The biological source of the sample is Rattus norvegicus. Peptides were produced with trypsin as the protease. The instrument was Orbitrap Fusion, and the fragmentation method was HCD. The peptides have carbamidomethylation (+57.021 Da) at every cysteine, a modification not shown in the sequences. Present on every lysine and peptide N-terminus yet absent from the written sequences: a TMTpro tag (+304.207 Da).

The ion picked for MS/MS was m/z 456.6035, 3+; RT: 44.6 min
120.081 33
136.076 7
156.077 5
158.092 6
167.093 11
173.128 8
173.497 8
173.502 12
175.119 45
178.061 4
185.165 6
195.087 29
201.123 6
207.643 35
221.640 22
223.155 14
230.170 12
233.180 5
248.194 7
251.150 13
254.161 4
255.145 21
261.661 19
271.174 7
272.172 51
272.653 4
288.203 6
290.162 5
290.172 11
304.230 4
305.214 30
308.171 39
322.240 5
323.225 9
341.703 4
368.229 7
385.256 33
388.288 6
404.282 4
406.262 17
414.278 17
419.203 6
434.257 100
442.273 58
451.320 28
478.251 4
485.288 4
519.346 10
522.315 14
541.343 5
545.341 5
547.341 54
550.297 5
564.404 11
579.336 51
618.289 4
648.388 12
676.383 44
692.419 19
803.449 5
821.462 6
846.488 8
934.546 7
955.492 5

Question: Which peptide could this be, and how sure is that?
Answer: ELELGHLPR
Confidence: 99%

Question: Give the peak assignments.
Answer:
158.092 y1-NH3
167.093 GH-CO internal
175.119 y1
195.087 GH internal
223.155 HL-CO internal
251.150 HL internal
254.161 y2-H2O
255.145 y2-NH3
261.661 y4^2
272.172 y2
290.172 y5^2
305.214 cleaved tag
308.171 LGH internal
368.229 y3-NH3
385.256 y3
406.262 a1
434.257 b1
519.346 a2
522.315 y4
547.341 b2
579.336 y5
648.388 a3
676.383 b3
692.419 y6
803.449 y7-H2O
821.462 y7
846.488 b5
934.546 y8

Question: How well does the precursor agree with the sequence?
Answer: The m/z calculates to 456.6037, so the error is -0.5 ppm.

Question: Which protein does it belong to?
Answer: Ras-interacting protein 1 (Rasip1, A0A8L2QHS0), residues 582 to 590.